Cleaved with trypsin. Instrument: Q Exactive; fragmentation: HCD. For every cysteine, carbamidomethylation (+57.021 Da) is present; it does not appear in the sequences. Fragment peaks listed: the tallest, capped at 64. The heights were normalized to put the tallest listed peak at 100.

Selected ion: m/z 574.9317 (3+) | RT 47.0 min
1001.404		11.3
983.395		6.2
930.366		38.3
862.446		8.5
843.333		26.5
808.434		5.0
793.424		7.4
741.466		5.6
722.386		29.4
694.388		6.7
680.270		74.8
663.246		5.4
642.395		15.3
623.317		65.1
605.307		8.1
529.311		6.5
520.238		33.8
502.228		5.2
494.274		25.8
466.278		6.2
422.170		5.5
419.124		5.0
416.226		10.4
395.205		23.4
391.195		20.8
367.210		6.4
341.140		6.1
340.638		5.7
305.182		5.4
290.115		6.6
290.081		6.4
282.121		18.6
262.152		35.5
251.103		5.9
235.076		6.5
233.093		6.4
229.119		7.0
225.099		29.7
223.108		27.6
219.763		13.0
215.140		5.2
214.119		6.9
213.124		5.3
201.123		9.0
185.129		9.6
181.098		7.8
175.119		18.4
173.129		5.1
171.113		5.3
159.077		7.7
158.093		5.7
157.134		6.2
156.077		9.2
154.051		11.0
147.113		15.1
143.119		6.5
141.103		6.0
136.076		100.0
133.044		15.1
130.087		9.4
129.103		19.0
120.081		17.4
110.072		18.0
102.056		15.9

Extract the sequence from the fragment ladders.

Precursor: m/z 574.9317; charge: 3+; neutral mass: 1721.773 Da.

Reading from the C-terminal end, the y series starts at water plus a proton (19.018):
y1 175.119: +156.101 = R
y2 262.152: +87.033 = S
y3 391.195: +129.043 = E
y4 520.238: +129.043 = E
y5 680.270: +160.032 = C(+57.02)
y6 843.333: +163.063 = Y
y7 930.366: +87.033 = S
y8 1001.404: +71.038 = A
The last y ion falls 721.38 short of MH+, which corresponds to an unassigned stretch

b series | from N-terminus | start H+ (1.007):
b2 225.099: +224.092 = a gap that may be H + S (this step gives no order)
b3 282.121: +57.022 = G
b4 395.205: +113.084 = L/I
b5 494.274: +99.069 = V
b6 623.317: +129.043 = E
b7 722.386: +99.069 = V
b8 793.424: +71.038 = A

Reading, N- to C-terminus: (224.092 Da)GLVEVASYCEESR (unresolved stretches are given as masses). Mass does not tell L from I, so L stands for either.

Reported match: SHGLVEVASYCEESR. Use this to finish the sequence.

224.092 = SH (calculated 224.091)
The peptide's calculated mass is 1721.768 Da.

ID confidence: 0.99
Peak assignments: 175.119 [y_1+], 262.152 [y_2+], 391.195 [y_3+], 520.238 [y_4+], 680.270 [y_5+], 340.638 [y_5++], 843.333 [y_6+], 422.170 [y_6++], 930.366 [y_7+], 1001.404 [y_8+], 225.099 [b_2+], 282.121 [b_3+], 395.205 [b_4+], 494.274 [b_5+], 623.317 [b_6+], 722.386 [b_7+], 793.424 [b_8+], 158.093 [y_1-NH3+], 502.228 [y_4-H2O+], 663.246 [y_5-NH3+], 983.395 [y_8-H2O+], 605.307 [b_6-H2O+], 862.446 [b_9-H2O+], 367.210 [a_4+], 466.278 [a_5+], 694.388 [a_7+], 143.119 [internal GL-CO], 159.077 [internal AS], 171.113 [internal GL], 201.123 [internal VE-CO], 223.108 [internal SY-CO], 229.119 [internal VE], 233.093 [internal SY-H2O], 251.103 [internal SY], 290.081 [internal CE], 419.124 [internal CEE], 102.056 [immonium E], 110.072 [immonium H], 133.044 [immonium C(cam)], 136.076 [immonium Y]